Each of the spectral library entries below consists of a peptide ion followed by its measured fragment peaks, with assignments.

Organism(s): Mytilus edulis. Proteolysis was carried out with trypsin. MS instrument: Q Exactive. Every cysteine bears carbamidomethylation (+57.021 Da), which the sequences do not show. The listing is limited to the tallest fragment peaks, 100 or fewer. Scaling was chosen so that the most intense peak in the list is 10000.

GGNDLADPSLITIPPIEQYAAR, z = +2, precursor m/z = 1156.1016
Mz=168.038; intensity=119
Mz=175.118; intensity=123; id=y1
Mz=183.111; intensity=165
Mz=185.091; intensity=152; id=int PS
Mz=204.087; intensity=102
Mz=209.454; intensity=102
Mz=229.117; intensity=158; id=int DL
Mz=246.121; intensity=116
Mz=280.164; intensity=170; id=int PSL-18
Mz=298.174; intensity=222; id=int PSL
Mz=344.119; intensity=762; id=b4
Mz=385.134; intensity=262
Mz=411.258; intensity=246; id=int PSLI
Mz=412.180; intensity=840
Mz=423.459; intensity=121
Mz=429.209; intensity=218; id=a5
Mz=439.196; intensity=192; id=b5-18
Mz=446.273; intensity=310
Mz=457.199; intensity=203; id=b5
Mz=465.206; intensity=140
Mz=470.221; intensity=521
Mz=494.295; intensity=222
Mz=498.217; intensity=1067
Mz=560.317; intensity=259
Mz=597.283; intensity=551
Mz=608.309; intensity=299; id=y5
Mz=680.355; intensity=187
Mz=711.325; intensity=209
Mz=782.321; intensity=174
Mz=870.429; intensity=305
Mz=897.406; intensity=305
Mz=922.419; intensity=190; id=b10-18
Mz=923.404; intensity=170; id=b10-17
Mz=940.432; intensity=658; id=b10
Mz=947.493; intensity=275; id=y8
Mz=984.509; intensity=205
Mz=1027.525; intensity=771; id=y9-17
Mz=1044.545; intensity=10000; id=y9
Mz=1045.774; intensity=247
Mz=1053.517; intensity=195; id=b11
Mz=1139.540; intensity=185
Mz=1158.638; intensity=525
Mz=1258.676; intensity=2227; id=y11
Mz=1259.682; intensity=2307; id=y11 13C
Mz=1269.425; intensity=192
Mz=1371.760; intensity=1511; id=y12
Mz=1446.591; intensity=194
Mz=1484.821; intensity=312
Mz=1485.849; intensity=597
Mz=1668.936; intensity=3188; id=y15
Mz=1669.925; intensity=4451; id=y15 13C
Mz=1680.524; intensity=210
Mz=1783.978; intensity=260
Mz=1784.975; intensity=907
Mz=1854.980; intensity=274; id=y17
Posterior probability: 99%

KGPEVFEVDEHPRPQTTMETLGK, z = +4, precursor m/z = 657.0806
Mz=186.123; intensity=1250; id=b2
Mz=187.108; intensity=514; id=y2-17
Mz=187.143; intensity=522
Mz=199.108; intensity=651; id=int PE-28
Mz=201.123; intensity=886; id=y4-17^2
Mz=204.134; intensity=4182; id=y2
Mz=216.097; intensity=569
Mz=221.103; intensity=801
Mz=227.102; intensity=1802; id=int PE
Mz=249.097; intensity=1052; id=int EH-18
Mz=249.160; intensity=739
Mz=254.162; intensity=676; id=int PR
Mz=267.109; intensity=1160; id=int EH
Mz=274.186; intensity=690
Mz=277.117; intensity=875; id=int FE
Mz=284.124; intensity=2759; id=int GPE
Mz=315.202; intensity=2262
Mz=317.218; intensity=1635; id=y3
Mz=326.171; intensity=1465; id=int PEV
Mz=355.124; intensity=580
Mz=355.197; intensity=1060
Mz=383.193; intensity=916; id=int GPEV
Mz=402.234; intensity=2053
Mz=412.221; intensity=677; id=b4
Mz=418.266; intensity=1630; id=y4
Mz=483.292; intensity=726; id=a5
Mz=499.259; intensity=572; id=y13^3
Mz=511.286; intensity=2313; id=b5
Mz=515.318; intensity=1050
Mz=536.270; intensity=543
Mz=547.305; intensity=531; id=y5
Mz=548.784; intensity=2034
Mz=575.287; intensity=1000
Mz=581.280; intensity=491
Mz=604.291; intensity=705
Mz=613.638; intensity=555; id=y16^3
Mz=630.347; intensity=2341
Mz=631.329; intensity=608; id=y11^2
Mz=643.986; intensity=685
Mz=646.318; intensity=867
Mz=649.989; intensity=550; id=b17^3
Mz=652.823; intensity=558; id=p-17^4
Mz=653.073; intensity=503; id=p-17^4 13C
Mz=678.345; intensity=629; id=y6
Mz=679.857; intensity=10000; id=y12^2
Mz=737.018; intensity=628
Mz=743.428; intensity=1503
Mz=746.368; intensity=524
Mz=748.386; intensity=2062; id=y13^2
Mz=749.380; intensity=517
Mz=757.319; intensity=553
Mz=759.406; intensity=1176; id=a7
Mz=770.370; intensity=1133; id=b20^3
Mz=779.401; intensity=737; id=y7
Mz=787.398; intensity=2979; id=b7
Mz=800.378; intensity=533
Mz=812.403; intensity=556
Mz=812.911; intensity=1244; id=y14^2
Mz=833.405; intensity=685
Mz=858.458; intensity=4243
Mz=870.424; intensity=2578; id=y15^2
Mz=880.433; intensity=523; id=y8
Mz=886.473; intensity=663; id=b8
Mz=919.959; intensity=1447; id=y16^2
Mz=941.451; intensity=1655
Mz=951.475; intensity=752
Mz=965.469; intensity=604; id=b17-18^2
Mz=968.489; intensity=588
Mz=969.496; intensity=1575
Mz=974.490; intensity=647; id=b17^2
Mz=975.981; intensity=775
Mz=984.477; intensity=1783; id=y17^2
Mz=986.516; intensity=3086
Mz=998.471; intensity=544
Mz=1001.491; intensity=3469; id=b9
Mz=1008.449; intensity=576
Mz=1015.466; intensity=894
Mz=1024.495; intensity=1181
Mz=1040.491; intensity=812
Mz=1042.495; intensity=1049
Mz=1058.015; intensity=1813; id=y18^2
Mz=1072.469; intensity=509
Mz=1079.490; intensity=494
Mz=1097.550; intensity=1355
Mz=1104.519; intensity=765; id=b19^2
Mz=1105.546; intensity=1613; id=y10
Mz=1107.544; intensity=1036; id=y19^2
Mz=1112.534; intensity=517; id=b10-18
Mz=1114.572; intensity=777
Mz=1127.597; intensity=810
Mz=1130.535; intensity=2329; id=b10
Mz=1146.044; intensity=583; id=b20-18^2
Mz=1146.539; intensity=1001; id=b20-17^2
Mz=1155.568; intensity=1140
Mz=1172.563; intensity=574
Mz=1201.601; intensity=1238
Mz=1208.531; intensity=496
Mz=1212.606; intensity=1077
Mz=1292.621; intensity=498
Mz=1358.700; intensity=1215; id=y12
Posterior probability: 99%

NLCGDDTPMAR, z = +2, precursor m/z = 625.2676
Mz=87.055; intensity=281; id=a1
Mz=88.039; intensity=1431; id=imm(D)
Mz=101.071; intensity=510
Mz=102.055; intensity=2671
Mz=110.071; intensity=728
Mz=120.081; intensity=595
Mz=126.055; intensity=1938
Mz=127.050; intensity=304
Mz=129.066; intensity=605
Mz=129.102; intensity=2781
Mz=130.086; intensity=790
Mz=131.117; intensity=269
Mz=133.043; intensity=3345; id=imm(C(cam))
Mz=136.075; intensity=744
Mz=138.091; intensity=303
Mz=141.102; intensity=918
Mz=143.117; intensity=257
Mz=147.076; intensity=1349
Mz=147.113; intensity=1461
Mz=155.117; intensity=1525
Mz=157.061; intensity=1785
Mz=157.133; intensity=645
Mz=158.092; intensity=291; id=y1-17
Mz=159.076; intensity=289
Mz=167.055; intensity=225
Mz=169.133; intensity=599
Mz=171.076; intensity=484
Mz=173.128; intensity=257
Mz=175.071; intensity=1104
Mz=175.118; intensity=2610; id=y1
Mz=183.112; intensity=2423
Mz=185.127; intensity=227
Mz=189.087; intensity=300; id=int DT-28
Mz=197.128; intensity=750
Mz=199.071; intensity=831; id=int DT-18
Mz=200.139; intensity=10000; id=a2
Mz=201.123; intensity=538
Mz=204.086; intensity=718
Mz=207.111; intensity=298
Mz=211.106; intensity=299; id=b2-17
Mz=215.139; intensity=787
Mz=216.098; intensity=277
Mz=217.081; intensity=244; id=int DT
Mz=218.059; intensity=593; id=int CG
Mz=228.134; intensity=1796; id=b2
Mz=230.077; intensity=544
Mz=235.108; intensity=1121
Mz=239.094; intensity=588
Mz=246.155; intensity=547; id=y2
Mz=258.107; intensity=297
Mz=262.139; intensity=659
Mz=278.154; intensity=911
Mz=279.144; intensity=305; id=y5-18^2
Mz=286.103; intensity=3767
Mz=304.113; intensity=1841
Mz=305.181; intensity=249
Mz=333.086; intensity=721; id=int CGD
Mz=348.191; intensity=811
Mz=377.196; intensity=309; id=y3
Mz=388.164; intensity=1260; id=b3
Mz=391.237; intensity=311
Mz=457.222; intensity=1094; id=y4-17
Mz=474.185; intensity=278
Mz=474.248; intensity=4036; id=y4
Mz=502.698; intensity=493; id=y9-18^2
Mz=517.273; intensity=635
Mz=531.269; intensity=1001
Mz=557.283; intensity=293; id=y5-18
Mz=558.271; intensity=262; id=y5-17
Mz=573.241; intensity=316
Mz=575.295; intensity=6353; id=y5
Mz=632.299; intensity=2739
Mz=672.312; intensity=319; id=y6-18
Mz=677.340; intensity=602
Mz=690.323; intensity=2673; id=y6
Mz=703.256; intensity=232
Mz=704.243; intensity=317
Mz=721.272; intensity=673
Mz=747.321; intensity=1536
Mz=748.376; intensity=290
Mz=776.400; intensity=227
Mz=805.350; intensity=1295; id=y7
Mz=816.347; intensity=606
Mz=817.324; intensity=969
Mz=834.355; intensity=9580
Mz=836.416; intensity=231
Mz=844.359; intensity=293; id=y8-18
Mz=862.369; intensity=7510; id=y8
Mz=931.397; intensity=223
Mz=947.442; intensity=3672
Mz=1004.388; intensity=267; id=b9
Mz=1005.377; intensity=1202; id=y9-17
Mz=1006.364; intensity=268
Mz=1022.399; intensity=8545; id=y9
Mz=1045.583; intensity=310
Mz=1046.580; intensity=773
Mz=1058.474; intensity=525
Mz=1076.477; intensity=983
Mz=1120.427; intensity=789
Mz=1145.465; intensity=2430
Posterior probability: 99%

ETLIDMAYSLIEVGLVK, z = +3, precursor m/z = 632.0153
Mz=136.076; intensity=6704; id=imm(Y)
Mz=140.070; intensity=468
Mz=147.112; intensity=1698; id=y1
Mz=158.081; intensity=343
Mz=171.076; intensity=787
Mz=171.113; intensity=327; id=int GL
Mz=173.128; intensity=1399; id=int SL-28
Mz=175.118; intensity=327
Mz=185.092; intensity=839
Mz=187.107; intensity=3159
Mz=187.144; intensity=328; id=int TL-28
Mz=195.076; intensity=714
Mz=199.180; intensity=1696; id=int LI-28
Mz=201.123; intensity=953; id=int SL
Mz=203.102; intensity=439; id=a2
Mz=211.107; intensity=313
Mz=213.086; intensity=1735; id=b2-18
Mz=215.102; intensity=1038
Mz=215.139; intensity=884; id=int TL
Mz=219.080; intensity=1547; id=int DM-28
Mz=223.107; intensity=312; id=int YS-28
Mz=227.175; intensity=880; id=int LI
Mz=229.118; intensity=1250; id=int ID
Mz=230.077; intensity=807
Mz=231.097; intensity=836; id=b2
Mz=233.092; intensity=840; id=int YS-18
Mz=233.164; intensity=379
Mz=243.133; intensity=1365; id=int IE
Mz=246.181; intensity=2703; id=y2
Mz=247.074; intensity=1914; id=int DM
Mz=251.102; intensity=305; id=int YS
Mz=270.181; intensity=1650; id=int VGL
Mz=280.165; intensity=1149
Mz=286.139; intensity=1311; id=int EVG
Mz=297.119; intensity=756
Mz=301.114; intensity=373
Mz=304.129; intensity=327
Mz=308.160; intensity=854
Mz=318.110; intensity=1635; id=int DMA
Mz=322.187; intensity=352
Mz=326.169; intensity=2781; id=b3-18
Mz=341.254; intensity=730; id=y3-18
Mz=342.202; intensity=2264; id=int LID
Mz=343.160; intensity=359
Mz=344.181; intensity=919; id=b3
Mz=346.176; intensity=314
Mz=353.218; intensity=952
Mz=359.265; intensity=1145; id=y3
Mz=360.159; intensity=418; id=int IDM
Mz=371.228; intensity=919
Mz=381.213; intensity=445
Mz=399.223; intensity=2362; id=int IEVG
Mz=411.260; intensity=1046
Mz=412.144; intensity=786
Mz=413.241; intensity=414
Mz=416.286; intensity=4299; id=y4
Mz=425.237; intensity=870
Mz=430.156; intensity=391
Mz=431.195; intensity=482; id=int IDMA
Mz=439.255; intensity=1423; id=b4-18
Mz=443.250; intensity=829; id=int TLID
Mz=470.294; intensity=372; id=y9-18^2
Mz=481.171; intensity=319; id=int DMAY
Mz=484.312; intensity=948
Mz=498.293; intensity=656
Mz=512.309; intensity=1199
Mz=515.354; intensity=5210; id=y5
Mz=526.290; intensity=369
Mz=528.239; intensity=312
Mz=549.313; intensity=2756
Mz=554.283; intensity=3325; id=b5-18
Mz=572.226; intensity=336
Mz=572.302; intensity=335
Mz=581.328; intensity=329
Mz=590.247; intensity=296
Mz=599.334; intensity=372
Mz=611.372; intensity=312
Mz=626.390; intensity=1367; id=y6-18
Mz=643.273; intensity=1028
Mz=644.396; intensity=8350; id=y6
Mz=661.284; intensity=301
Mz=664.340; intensity=3857
Mz=685.322; intensity=1278; id=b6-18
Mz=703.337; intensity=363; id=b6
Mz=712.425; intensity=465
Mz=743.318; intensity=336
Mz=756.354; intensity=1621; id=b7-18
Mz=757.481; intensity=10000; id=y7
Mz=774.368; intensity=1549; id=b7
Mz=777.426; intensity=3015
Mz=870.564; intensity=2927; id=y8
Mz=907.466; intensity=303
Mz=924.490; intensity=4326
Mz=957.599; intensity=4341; id=y9
Mz=1037.577; intensity=1403
Mz=1102.645; intensity=422; id=y10-18
Mz=1120.657; intensity=1669; id=y10
Mz=1150.662; intensity=931
Mz=1191.704; intensity=775; id=y11
Mz=1580.081; intensity=362
Posterior probability: 99%